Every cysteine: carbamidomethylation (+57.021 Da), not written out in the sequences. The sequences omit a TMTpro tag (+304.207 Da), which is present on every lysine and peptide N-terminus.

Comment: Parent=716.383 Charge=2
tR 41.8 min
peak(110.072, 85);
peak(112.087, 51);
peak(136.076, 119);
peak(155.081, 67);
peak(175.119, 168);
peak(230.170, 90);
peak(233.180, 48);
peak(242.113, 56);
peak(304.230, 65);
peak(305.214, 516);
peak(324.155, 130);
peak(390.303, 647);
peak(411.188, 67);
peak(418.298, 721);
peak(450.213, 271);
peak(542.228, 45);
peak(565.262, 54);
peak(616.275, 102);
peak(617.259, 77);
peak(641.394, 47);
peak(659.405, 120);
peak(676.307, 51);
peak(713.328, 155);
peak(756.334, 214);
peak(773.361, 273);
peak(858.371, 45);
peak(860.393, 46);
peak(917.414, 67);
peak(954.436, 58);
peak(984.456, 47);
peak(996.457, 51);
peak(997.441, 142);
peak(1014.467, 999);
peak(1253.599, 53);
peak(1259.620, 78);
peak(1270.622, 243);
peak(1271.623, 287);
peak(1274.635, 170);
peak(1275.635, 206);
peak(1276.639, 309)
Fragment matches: y1 +R at 175.12, y4 +SMG at 450.21, y6 +PE at 676.31, y7 +P at 773.36, y8 +S at 860.39, y9 +G at 917.41, y10 +P at 1014.47, b1 +I at 418.30, b4 +PGS at 659.41, y7-NH3 at 756.33, y10-H2O at 996.46, y10-NH3 at 997.44, b4-H2O at 641.39, a1 at 390.30, int(PG) at 155.08, int(PGS) at 242.11, int(PPE) at 324.16, int(SPPE) at 411.19, int(PPESM) at 542.23, int(PGSPPE) at 565.26, imm R-NH3 at 112.09, whole tag at 305.21
First choice: IPGSPPESMGR [99%]
Modifications: only the fixed ones | Elemental formula: C55[13C]7H103N15[15N]2O19S | Calculated monoisotopic mass: 1430.7512 Da | Share of listed intensity explained: 68% | Organism: Homo sapiens

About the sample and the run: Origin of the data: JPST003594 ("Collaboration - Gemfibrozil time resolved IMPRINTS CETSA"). The specimen is from Homo sapiens. Sample conditions: strain: PC3; fraction: 8. Digestion enzyme: trypsin. The peptide ions were fragmented by HCD; the mass spectrometer was Q Exactive.